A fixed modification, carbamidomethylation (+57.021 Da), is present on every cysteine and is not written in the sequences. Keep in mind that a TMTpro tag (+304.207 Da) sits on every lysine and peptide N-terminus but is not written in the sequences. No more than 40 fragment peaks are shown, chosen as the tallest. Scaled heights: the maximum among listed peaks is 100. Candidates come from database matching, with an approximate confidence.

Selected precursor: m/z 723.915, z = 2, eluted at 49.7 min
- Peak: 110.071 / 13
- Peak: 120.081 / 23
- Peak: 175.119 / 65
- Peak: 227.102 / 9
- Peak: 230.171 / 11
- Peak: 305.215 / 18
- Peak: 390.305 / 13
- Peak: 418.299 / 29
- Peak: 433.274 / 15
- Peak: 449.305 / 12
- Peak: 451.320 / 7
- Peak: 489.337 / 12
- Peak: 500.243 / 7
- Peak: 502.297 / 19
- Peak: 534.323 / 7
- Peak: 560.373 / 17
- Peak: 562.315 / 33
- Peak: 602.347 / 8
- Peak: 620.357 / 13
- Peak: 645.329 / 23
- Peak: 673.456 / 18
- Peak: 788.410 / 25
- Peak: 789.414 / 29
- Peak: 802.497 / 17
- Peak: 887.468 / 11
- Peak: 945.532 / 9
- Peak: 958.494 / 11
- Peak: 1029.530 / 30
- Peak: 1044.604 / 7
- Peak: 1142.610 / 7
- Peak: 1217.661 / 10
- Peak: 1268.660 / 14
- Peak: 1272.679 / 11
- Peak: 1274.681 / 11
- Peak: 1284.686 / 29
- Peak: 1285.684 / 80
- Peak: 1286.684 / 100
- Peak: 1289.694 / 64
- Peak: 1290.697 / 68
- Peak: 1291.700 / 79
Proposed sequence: LAALEQNVER
Estimated probability: 99%
Could also be: n/a
Calculated mass: 1445.8163 Da | Share of listed intensity explained: 28% | Bonds covered: 7 of 9 | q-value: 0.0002 | Species: Homo sapiens | Order taken from the database: Q6-N7, V8-E9
Peak annotations: y1 at 175.119, intact tag at 305.215, a1 at 390.305, b1 at 418.299, b2 at 489.337, y4-NH3 at 500.243, b3 at 560.373, y5 at 645.329, b4 at 673.456, b5 at 802.497, y7 at 887.468, y8 at 958.494, y9 at 1029.530, b7 at 1044.604

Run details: The sample originates from Homo sapiens. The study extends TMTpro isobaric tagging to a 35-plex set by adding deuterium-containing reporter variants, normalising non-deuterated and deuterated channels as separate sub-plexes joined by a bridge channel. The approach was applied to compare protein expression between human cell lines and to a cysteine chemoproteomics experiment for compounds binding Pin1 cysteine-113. Sample details: material: cells. Protease for the digest: trypsin. MS/MS fragmentation: HCD.